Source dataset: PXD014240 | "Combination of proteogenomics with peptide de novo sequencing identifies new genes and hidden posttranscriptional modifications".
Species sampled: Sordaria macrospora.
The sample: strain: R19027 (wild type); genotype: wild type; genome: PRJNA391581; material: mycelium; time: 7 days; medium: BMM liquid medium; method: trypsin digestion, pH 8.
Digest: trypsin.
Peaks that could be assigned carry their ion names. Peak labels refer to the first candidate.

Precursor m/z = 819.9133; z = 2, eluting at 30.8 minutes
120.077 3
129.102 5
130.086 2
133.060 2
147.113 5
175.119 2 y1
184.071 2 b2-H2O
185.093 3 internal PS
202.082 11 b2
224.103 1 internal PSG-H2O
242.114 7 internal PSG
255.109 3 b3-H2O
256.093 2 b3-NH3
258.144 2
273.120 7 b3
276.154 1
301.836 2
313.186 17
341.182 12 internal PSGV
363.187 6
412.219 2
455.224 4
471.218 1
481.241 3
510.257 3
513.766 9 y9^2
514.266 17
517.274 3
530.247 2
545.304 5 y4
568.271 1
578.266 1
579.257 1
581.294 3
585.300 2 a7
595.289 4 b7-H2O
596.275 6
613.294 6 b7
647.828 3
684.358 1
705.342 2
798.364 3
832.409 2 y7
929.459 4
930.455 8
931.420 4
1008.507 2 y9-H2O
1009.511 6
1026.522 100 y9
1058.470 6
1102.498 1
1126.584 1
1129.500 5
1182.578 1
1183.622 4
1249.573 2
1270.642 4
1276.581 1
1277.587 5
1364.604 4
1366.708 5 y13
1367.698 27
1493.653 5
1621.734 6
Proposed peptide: NSAPSGVPPATDEQIR 90%
Modified residues: none | Molecular formula: C68H111N21O26 | Theoretical neutral mass: 1637.8009 Da | Precursor mass error: +6.8 ppm | Bond coverage: 6 of 15 | Protein: Ubiquitin-like domain-containing protein (SMACR_02556, A0A8S8ZFZ2) | Precursor neutral mass: 1637.812 Da | Residues the ladder does not order: N1-S2, P4-V7, A10-D12, E13-I15
Likely co-fragmented peptide: TEDRDEALQAFSEK/2 at m/z 819.88, with y1 at 147.113 | y2 at 276.154 | y3 at 363.187 | y4 at 510.257 | y5 at 581.294 | b9 at 1058.470 | b11 at 1276.581